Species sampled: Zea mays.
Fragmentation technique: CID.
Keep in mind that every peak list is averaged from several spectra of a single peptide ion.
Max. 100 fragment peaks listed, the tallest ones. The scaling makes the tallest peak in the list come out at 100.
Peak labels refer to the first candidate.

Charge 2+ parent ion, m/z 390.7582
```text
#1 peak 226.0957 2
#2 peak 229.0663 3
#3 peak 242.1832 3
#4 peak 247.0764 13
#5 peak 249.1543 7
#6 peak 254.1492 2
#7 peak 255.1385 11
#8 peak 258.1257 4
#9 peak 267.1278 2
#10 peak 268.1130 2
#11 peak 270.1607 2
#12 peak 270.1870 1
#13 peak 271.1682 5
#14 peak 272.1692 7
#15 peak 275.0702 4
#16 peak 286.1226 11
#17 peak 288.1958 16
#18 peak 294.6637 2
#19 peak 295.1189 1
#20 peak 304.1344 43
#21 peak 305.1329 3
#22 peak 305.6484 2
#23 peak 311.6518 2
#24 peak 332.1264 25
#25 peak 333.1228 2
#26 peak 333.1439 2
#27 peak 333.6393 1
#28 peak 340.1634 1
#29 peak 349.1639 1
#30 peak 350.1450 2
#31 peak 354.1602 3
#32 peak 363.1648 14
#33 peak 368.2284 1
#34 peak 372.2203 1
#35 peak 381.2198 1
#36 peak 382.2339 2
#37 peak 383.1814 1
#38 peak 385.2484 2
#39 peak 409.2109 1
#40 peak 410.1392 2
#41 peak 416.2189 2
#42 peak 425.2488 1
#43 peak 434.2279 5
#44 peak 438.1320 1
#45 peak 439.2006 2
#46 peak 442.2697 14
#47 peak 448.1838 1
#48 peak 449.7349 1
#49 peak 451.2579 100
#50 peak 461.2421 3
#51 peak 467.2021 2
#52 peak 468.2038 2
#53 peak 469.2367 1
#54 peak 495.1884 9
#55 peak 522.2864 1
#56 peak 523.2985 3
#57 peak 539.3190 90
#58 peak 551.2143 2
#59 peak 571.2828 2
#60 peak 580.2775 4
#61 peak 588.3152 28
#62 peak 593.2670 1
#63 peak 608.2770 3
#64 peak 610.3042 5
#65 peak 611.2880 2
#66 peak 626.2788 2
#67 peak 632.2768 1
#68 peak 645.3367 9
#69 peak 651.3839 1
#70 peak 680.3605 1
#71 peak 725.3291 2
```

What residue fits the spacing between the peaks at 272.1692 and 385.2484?
Here the gap is 113.0792, a match for leucine or isoleucine (L/I) with its residue mass of 113.0841.

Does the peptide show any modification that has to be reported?
No modification to report.

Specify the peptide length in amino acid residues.
Residue count: 7.

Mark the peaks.
| m/z | ion |
|---|---|
| 272.1692 | y2 +PR |
| 385.2484 | y3 +I |
| 442.2697 | y4 +G |
| 539.3190 | y5 +P |
| 270.1607 | y5^2 |
| 242.1832 | b2 +LK |
| 255.1385 | y2-17 |
| 368.2284 | y3-17 |
| 425.2488 | y4-17 |
| 522.2864 | y5-17 |
| 382.2339 | precursor-17^2 |

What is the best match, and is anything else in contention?
LKPGIPR - 98%

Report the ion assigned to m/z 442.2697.
The peak at m/z 442.2697 belongs to y4, i.e. the last 4 residues (GIPR), charge 1+.

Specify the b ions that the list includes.
b2.

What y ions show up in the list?
y2, y3, y4 and y5.